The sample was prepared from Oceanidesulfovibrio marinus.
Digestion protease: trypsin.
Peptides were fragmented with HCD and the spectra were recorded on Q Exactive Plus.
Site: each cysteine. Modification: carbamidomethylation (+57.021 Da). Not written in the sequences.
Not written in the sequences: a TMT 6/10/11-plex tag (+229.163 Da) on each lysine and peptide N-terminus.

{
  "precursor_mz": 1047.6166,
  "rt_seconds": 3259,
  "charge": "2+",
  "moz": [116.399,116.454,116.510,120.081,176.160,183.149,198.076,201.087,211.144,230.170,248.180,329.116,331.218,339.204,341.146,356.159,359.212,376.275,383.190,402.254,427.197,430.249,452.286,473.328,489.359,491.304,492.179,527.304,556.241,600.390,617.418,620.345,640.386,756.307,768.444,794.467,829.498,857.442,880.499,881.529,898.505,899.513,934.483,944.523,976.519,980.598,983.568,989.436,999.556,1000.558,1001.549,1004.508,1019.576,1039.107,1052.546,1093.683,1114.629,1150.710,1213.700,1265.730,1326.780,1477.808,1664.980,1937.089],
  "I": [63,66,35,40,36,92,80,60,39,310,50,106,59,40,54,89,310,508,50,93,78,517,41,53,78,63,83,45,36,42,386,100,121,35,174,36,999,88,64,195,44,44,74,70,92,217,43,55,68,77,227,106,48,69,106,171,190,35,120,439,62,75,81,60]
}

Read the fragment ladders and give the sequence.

Precursor m/z 1047.6166 at 2+ works out to 2093.219 Da neutral mass.

y series, read from the C-terminus, beginning at water plus a proton (19.018):
y1 376.275: +357.257 = K(+229.16)
y2 489.359: +113.084 = L/I
y3 617.418: +128.059 = Q
y5 829.498: +212.080 = possibly D + P (order not shown)
y6 944.523: +115.025 = D
y7 1001.549: +57.026 = G
y8 1114.629: +113.080 = L/I
y9 1213.700: +99.071 = V
y10 1326.780: +113.080 = L/I
y? 1664.980: +338.200 = residues left unassigned
Subtracting the last y ion from MH+: 429.25 = possibly A + E, after taking off the terminal +229.16 (order not shown)

b-ion ladder, read starting at the N-terminus, from a single proton (1.007):
b1 359.212: +358.205 = E with the terminal +229.16
b2 430.249: +71.037 = A
b3 527.304: +97.055 = P
b4 640.386: +113.082 = L/I
b5 768.444: +128.058 = Q
b6 881.529: +113.085 = L/I
b7 980.598: +99.069 = V
b8 1093.683: +113.085 = L/I
b9 1150.710: +57.027 = G
b10 1265.730: +115.020 = D
b12 1477.808: +212.078 = possibly D + P (order not shown)
Last b ion to whole peptide (MH+, less water): 598.41 = residues left unassigned

These steps get as far as EAPLQLVLGD<gap 212.078>QLK, leaving the gaps open. Leu and Ile weigh the same, so both are written L.

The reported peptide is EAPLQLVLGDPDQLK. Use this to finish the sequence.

- PD: calculated 212.080, observed 212.078
Peptide mass: 2093.214 Da (calculated).

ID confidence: confident, 99%
Matched peaks:
829.498 y5
430.249 b2
376.275 y1
1265.730 b10
617.418 y3
230.170 whole tag
359.212 b1
1001.549 y7
980.598 b7
881.529 b6
1114.629 y8
768.444 b5
1093.683 b8
640.386 b4
1213.700 y9
402.254 a2
183.149 PL-CO internal
1664.980 y13
489.359 y2
1477.808 b12
944.523 y6
1039.107 prec-NH3^2+
1326.780 y10
331.218 a1
341.146 PDQ internal
383.190 LGDP internal
527.304 b3
600.390 y3-NH3
452.286 PLQL internal
339.204 PLQ internal
211.144 PL internal
1150.710 b9